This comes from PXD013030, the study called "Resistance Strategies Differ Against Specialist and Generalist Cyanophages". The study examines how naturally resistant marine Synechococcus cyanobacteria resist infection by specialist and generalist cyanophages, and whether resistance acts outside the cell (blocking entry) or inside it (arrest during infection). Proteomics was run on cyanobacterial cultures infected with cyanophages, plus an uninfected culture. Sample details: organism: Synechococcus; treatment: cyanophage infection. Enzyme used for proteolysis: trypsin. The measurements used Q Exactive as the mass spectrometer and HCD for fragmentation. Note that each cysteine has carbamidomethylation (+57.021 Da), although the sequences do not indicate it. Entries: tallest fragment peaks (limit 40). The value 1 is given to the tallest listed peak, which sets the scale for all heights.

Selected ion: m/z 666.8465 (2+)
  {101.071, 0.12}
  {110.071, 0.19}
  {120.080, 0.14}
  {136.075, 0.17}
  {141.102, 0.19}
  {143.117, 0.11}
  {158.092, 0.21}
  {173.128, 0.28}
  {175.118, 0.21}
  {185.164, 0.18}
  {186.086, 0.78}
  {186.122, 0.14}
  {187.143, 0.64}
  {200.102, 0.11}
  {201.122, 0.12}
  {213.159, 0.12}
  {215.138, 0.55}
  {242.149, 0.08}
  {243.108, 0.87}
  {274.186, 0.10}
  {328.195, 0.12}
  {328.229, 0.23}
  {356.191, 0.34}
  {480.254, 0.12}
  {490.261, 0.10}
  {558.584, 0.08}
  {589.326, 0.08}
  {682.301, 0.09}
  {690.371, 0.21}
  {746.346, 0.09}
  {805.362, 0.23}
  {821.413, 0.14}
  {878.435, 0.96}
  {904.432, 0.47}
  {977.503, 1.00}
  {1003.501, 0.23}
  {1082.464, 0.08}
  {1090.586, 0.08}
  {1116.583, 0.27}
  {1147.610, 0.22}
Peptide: NAGIVGMTVSEVR, near certain
PTMs: none | Molecular formula: C55H97N17O19S | Calculated monoisotopic mass: 1331.6867 Da | Share of listed intensity explained: 60% | Cleavages seen: 10 of 12 | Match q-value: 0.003 | Observed mass: 1331.678 Da | Peptide ends: one end was not made by the enzyme | Order not fixed by the main ion series: N1-A2, S10-E11
Assigned peaks:
- y1, 175.12
- y2, 274.19
- y4, 490.26
- y5, 589.33
- y6, 690.37
- y7, 821.41
- y8, 878.44
- y9, 977.50
- y10, 1090.59
- y11, 1147.61
- b2, 186.09
- b3, 243.11
- b4, 356.19
- y9-18(2+), 480.25
- a2, 158.09
- a4, 328.20
- internal-TV-28, 173.13
- internal-IV-28, 185.16
- internal-TV, 201.12
- internal-IV, 213.16
- internal-AGI, 242.15